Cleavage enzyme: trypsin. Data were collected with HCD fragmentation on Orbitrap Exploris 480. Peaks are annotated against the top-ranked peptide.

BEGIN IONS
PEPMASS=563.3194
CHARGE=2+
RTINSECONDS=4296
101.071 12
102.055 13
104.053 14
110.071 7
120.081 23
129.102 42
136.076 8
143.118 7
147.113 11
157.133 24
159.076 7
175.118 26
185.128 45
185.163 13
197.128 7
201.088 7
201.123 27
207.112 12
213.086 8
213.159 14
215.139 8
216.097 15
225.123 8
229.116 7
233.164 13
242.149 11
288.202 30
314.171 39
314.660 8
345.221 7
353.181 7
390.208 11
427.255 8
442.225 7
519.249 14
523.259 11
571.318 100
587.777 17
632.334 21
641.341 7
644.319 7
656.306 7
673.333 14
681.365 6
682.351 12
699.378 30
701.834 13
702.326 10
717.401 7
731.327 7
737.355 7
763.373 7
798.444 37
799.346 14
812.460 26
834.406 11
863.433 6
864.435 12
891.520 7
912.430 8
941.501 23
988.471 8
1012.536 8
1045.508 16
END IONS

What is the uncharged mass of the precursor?
The value is 1124.624 Da, the product of (m/z − 1.00728) and 2.

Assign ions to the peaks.
immonium Q 101.071; immonium E 102.055; a2 157.133; y1 175.118; b2 185.128; y2 288.202; b3 314.171; b4 427.255; int AELQ 442.225; y5 571.318; y6-H2O 681.365; y6-NH3 682.351; y6 699.378; y7 812.460; y8 941.501; y9 1012.536

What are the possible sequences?
1. LAELQPADLR, probability 99%

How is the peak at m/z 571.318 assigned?
m/z 571.318 represents y5, namely the last 5 residues (PADLR), charge 1+.